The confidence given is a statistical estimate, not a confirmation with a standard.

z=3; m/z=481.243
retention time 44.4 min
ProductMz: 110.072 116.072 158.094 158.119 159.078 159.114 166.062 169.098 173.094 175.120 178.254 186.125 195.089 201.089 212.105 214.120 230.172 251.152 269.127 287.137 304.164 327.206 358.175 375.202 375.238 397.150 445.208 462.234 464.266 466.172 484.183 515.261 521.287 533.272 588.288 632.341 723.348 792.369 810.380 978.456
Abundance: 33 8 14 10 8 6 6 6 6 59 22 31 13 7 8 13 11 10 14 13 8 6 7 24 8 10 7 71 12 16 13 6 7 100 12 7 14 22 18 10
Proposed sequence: NVIHGSDSVASAER
Estimated confidence: secure
Chemical formula: C58H96N20O23
Backbone bonds with an ion: 11 of 13
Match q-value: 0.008
Protein match: Nucleoside diphosphate kinase (ndk, B8FZD1)
Precursor neutral mass: 1440.707 Da
Residues whose order the peaks leave open: N1-V2, S6-D7
Fragment annotation:
| m/z | ion |
|---|---|
| 533.272 | y5 |
| 462.234 | y4 |
| 175.120 | y1 |
| 110.072 | Imm-H |
| 186.125 | a2 |
| 375.202 | y3 |
| 792.369 | b8-H2O |
| 810.380 | b8 |
| 723.348 | b7 |
| 158.094 | y1-NH3 |
| 195.089 | int(HG) |
| 214.120 | b2 |
| 287.137 | y2-NH3 |
| 464.266 | b4 |
| 978.456 | y10 |
| 397.150 | int(HGSD) |
| 251.152 | int(IH) |
| 304.164 | y2 |
| 159.078 | int(AS) |
| 632.341 | y6 |
| 445.208 | y4-NH3 |
| 358.175 | y3-NH3 |
| 521.287 | b5 |
| 201.089 | int(AE) |
| 515.261 | y5-H2O |
| 173.094 | int(AE-CO) |
| 327.206 | b3 |

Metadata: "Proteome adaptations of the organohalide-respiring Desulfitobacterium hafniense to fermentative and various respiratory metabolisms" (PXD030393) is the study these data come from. Sample organism: Desulfitobacterium hafniense DCB-2. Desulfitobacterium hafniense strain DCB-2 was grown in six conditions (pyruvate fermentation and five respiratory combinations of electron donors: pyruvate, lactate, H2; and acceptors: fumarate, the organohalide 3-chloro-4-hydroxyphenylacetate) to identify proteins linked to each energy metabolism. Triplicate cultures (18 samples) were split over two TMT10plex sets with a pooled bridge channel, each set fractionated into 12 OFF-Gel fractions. The proteins underwent trypsin digestion. The instrument in this experiment was Orbitrap Fusion Lumos; ions were fragmented by HCD.